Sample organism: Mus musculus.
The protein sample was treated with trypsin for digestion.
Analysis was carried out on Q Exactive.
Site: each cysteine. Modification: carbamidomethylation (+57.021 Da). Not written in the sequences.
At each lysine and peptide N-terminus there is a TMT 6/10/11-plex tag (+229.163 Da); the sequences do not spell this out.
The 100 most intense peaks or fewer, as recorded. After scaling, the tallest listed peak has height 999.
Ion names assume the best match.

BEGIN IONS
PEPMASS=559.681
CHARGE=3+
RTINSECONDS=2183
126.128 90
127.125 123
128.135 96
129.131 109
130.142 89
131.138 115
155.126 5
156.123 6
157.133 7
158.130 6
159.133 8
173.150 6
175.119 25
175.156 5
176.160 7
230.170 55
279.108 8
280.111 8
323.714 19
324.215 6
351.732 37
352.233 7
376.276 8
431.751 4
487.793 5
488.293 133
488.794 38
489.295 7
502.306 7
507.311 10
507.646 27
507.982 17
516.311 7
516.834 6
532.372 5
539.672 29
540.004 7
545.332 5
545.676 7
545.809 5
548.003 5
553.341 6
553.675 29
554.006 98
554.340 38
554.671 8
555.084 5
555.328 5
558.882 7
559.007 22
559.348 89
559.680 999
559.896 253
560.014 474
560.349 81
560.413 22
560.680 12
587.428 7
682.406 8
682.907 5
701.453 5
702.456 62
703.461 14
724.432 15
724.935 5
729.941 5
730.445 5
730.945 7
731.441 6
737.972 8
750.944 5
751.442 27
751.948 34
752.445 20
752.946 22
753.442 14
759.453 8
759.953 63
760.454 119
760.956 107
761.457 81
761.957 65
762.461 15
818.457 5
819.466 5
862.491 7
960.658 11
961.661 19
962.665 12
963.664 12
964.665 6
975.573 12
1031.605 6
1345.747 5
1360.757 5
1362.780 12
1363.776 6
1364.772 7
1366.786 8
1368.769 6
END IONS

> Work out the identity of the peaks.
175.119 y1 +R, 532.372 y2 +K, 323.714 y3^2+ +N, 862.491 y5 +SE, 431.751 y5^2+, 975.573 y6 +I, 488.293 y6^2+, 545.809 y7^2+ +D, 587.428 b1 +K, 702.456 b2 +D, 351.732 b2^2+, 1031.605 b5 +ISE, 516.311 b5^2+, 507.311 b5-H2O^2+, 553.675 precursor-H2O^3+, 554.006 precursor-NH3^3+, 559.680 precursor^3+, 230.170 intact tag, 126.128 reporter, 127.125 reporter, 128.135 reporter, 129.131 reporter, 130.142 reporter, 131.138 reporter, 324.215 y3^2+ iso1, 352.233 b2^2+ iso1, 488.794 y6^2+ iso1, 489.295 y6^2+ iso2, 554.340 precursor-NH3^3+ iso1, 554.671 precursor-NH3^3+ iso2, 560.014 precursor^3+ iso1, 560.349 precursor^3+ iso2, 560.680 precursor^3+ iso3, 703.461 b2 iso1

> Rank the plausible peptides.
1. KDISENKR (confidence 99%)

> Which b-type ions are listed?
b1, b2 and b5.

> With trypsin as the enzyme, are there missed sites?
2, located after K1 and K7.

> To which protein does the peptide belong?
Heat shock cognate 71 kDa protein (Hspa8, P63017), residues 251 to 258.

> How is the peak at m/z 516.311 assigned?
m/z 516.311 is assigned as b5^2+, that is, the first 5 residues (KDISE), charge 2+.